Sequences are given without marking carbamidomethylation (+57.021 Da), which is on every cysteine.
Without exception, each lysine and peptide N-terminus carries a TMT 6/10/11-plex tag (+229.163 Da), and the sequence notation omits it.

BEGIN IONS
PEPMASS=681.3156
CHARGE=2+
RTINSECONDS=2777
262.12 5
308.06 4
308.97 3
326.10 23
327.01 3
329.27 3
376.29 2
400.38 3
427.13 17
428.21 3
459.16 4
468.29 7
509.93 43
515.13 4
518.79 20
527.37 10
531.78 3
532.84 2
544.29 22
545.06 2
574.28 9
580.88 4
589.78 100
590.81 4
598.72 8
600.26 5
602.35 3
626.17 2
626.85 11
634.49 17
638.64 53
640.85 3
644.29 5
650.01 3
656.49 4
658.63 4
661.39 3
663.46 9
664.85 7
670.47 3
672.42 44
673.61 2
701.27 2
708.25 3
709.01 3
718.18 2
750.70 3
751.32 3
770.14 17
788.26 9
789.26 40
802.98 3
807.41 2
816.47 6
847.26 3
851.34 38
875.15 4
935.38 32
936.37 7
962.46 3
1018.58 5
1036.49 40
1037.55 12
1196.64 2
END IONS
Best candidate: VADEGSFTCF
Match confidence: 0.99
Lower-ranked matches: none close
Mods: only the fixed ones | Monoisotopic mass: 1360.6172 Da | Intensity explained: 33% | Source protein: CD276 antigen (CD276, Q5ZPR3) | Precursor neutral mass: 1360.617 Da | Residues whose order the peaks leave open: none
Explained peaks: y2-18 (308.06), y2 (326.10), b1 (329.27), b2 (400.38), y3 (427.13), y3 iso1 (428.21), b3 (515.13), y4 (574.28), b4 (644.29), y5 (661.39), precursor-18^2 (672.42), b5 (701.27), y6 (718.18), b6 (788.26), y7 (847.26), b7 (935.38), b7 iso1 (936.37), y8 (962.46), b8-18 (1018.58), b8 (1036.49), b8 iso1 (1037.55), b9 (1196.64)

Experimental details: Sample species: Homo sapiens. Conditions of this sample: material: cells (streptavidin-enriched proximity-labeled proteins); genotype: doxycycline-inducible AT1R-APEX overexpression; extract: biotin-streptavidin enrichment; method: TMT multiplexed labeling, Orbitrap. Protease: trypsin. Method used for fragmentation: CID. Fragment tolerance: 0.5 m/z.